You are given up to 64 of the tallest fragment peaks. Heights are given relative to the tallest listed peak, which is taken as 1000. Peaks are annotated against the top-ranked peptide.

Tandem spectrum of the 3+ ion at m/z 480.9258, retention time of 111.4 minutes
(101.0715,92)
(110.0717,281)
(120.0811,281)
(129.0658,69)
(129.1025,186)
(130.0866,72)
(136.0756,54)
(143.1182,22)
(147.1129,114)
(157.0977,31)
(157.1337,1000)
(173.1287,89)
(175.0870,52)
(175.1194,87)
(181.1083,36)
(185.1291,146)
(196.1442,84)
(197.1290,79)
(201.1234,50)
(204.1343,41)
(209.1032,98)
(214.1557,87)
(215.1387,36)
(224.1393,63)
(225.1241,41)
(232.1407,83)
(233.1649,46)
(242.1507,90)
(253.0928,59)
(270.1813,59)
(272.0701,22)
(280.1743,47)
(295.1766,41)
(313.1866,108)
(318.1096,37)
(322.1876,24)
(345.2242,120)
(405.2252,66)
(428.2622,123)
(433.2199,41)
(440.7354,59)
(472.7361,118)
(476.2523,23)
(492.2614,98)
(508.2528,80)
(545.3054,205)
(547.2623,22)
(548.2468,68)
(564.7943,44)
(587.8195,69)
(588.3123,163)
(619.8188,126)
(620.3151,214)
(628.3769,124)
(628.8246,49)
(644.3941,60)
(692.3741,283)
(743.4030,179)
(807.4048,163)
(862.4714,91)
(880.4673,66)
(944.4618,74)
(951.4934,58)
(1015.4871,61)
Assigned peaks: 175.1194: y1 +R, 232.1407: y2 +G, 345.2242: y3 +L, 492.2614: y4 +M[Oxidation], 692.3741: y6 +SI, 807.4048: y7 +D, 944.4618: y8 +H, 472.7361: y8(2+), 1015.4871: y9 +A, 508.2528: y9(2+), 564.7943: y10(2+) +L, 628.8246: y11(2+) +Q, 185.1291: b2 +AI, 313.1866: b3 +Q, 428.2622: y4-CH4SO, 588.3123: y5-NH3, 628.3769: y6-CH4SO, 743.4030: y7-CH4SO, 880.4673: y8-CH4SO, 440.7354: y8-CH4SO(2+), 476.2523: y9-CH4SO(2+), 619.8188: y11-H2O(2+), 620.3151: y11-NH3(2+), 295.1766: b3-H2O, 157.1337: a2, 173.1287: SI-CO internal, 181.1083: AH-CO internal, 201.1234: SI internal, 209.1032: AH internal, 214.1557: IQ-CO internal, 242.1507: IQ internal, 253.0928: HD internal, 322.1876: LAH internal, 101.0715: imm(Q), 110.0717: imm(H)
Interpretation: AIQLAHDSIM[Oxidation]LGR (confident)
PTMs: oxidation on M10; Elemental formula: C61H105N19O19S; Monoisotopic mass: 1439.7555 Da; Mass error: +0.1 ppm; Cleavages seen: 10 of 12

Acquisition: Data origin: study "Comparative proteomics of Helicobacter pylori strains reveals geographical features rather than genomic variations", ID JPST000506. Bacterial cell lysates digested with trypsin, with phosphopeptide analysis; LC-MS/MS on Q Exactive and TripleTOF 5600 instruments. Sample details: organism: Helicobacter pylori. The proteins had been digested by trypsin.